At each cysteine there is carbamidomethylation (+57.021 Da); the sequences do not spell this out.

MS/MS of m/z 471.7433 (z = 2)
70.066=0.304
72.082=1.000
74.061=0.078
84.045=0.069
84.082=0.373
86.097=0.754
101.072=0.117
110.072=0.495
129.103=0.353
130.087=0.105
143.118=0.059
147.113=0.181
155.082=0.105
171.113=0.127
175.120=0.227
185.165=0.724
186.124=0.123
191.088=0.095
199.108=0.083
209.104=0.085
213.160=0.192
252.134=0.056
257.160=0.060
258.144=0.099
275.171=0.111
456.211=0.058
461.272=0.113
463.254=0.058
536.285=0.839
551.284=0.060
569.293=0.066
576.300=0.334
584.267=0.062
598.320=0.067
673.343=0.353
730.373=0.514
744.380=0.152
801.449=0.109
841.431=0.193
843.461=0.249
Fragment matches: 70.07 (immonium P), 74.06 (a1), 110.07 (immonium H), 171.11 (a2), 175.12 (y1), 199.11 (b2), 252.13 (b3-18), 536.29 (y4), 673.34 (y5), 744.38 (y6), 841.43 (y7)
Candidates:
  TPAHPYTR, 99%
Mods: none | Formula: C42H63N13O12 | Monoisotopic mass: 941.4719 Da | Mass error: +0.1 ppm | Matched intensity: 32% | Protein match: Oligopeptide transport ATP-binding protein OppD (oppD5, A0ABY3YYY8) | Location: 265-272

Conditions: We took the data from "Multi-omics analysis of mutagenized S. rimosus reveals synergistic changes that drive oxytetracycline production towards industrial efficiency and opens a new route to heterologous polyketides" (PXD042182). organism=Streptomyces rimosus subsp. rimosus. The sample: material: cells. Enzyme: trypsin. Source instrument: Q Exactive HF. Note that fragments of known charge are reported as if singly charged.